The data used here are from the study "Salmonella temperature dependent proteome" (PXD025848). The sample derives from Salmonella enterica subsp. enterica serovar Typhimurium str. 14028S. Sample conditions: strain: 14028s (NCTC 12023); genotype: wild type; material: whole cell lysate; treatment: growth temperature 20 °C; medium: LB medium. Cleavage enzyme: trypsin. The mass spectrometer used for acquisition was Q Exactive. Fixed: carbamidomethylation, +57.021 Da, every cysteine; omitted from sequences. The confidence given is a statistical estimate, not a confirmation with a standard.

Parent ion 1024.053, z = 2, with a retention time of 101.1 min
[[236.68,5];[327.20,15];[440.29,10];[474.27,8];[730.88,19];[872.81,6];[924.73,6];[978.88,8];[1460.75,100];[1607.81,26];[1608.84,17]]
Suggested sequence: VLNIFPSIDTGVCAASVRK, 0.60; alternatively anything else, 0.40
Measured neutral mass: 2046.091 Da
What each peak is:
ion	m/z
b3	327.20
b4	440.29
y14++	730.88
y14	1460.75
y15	1607.81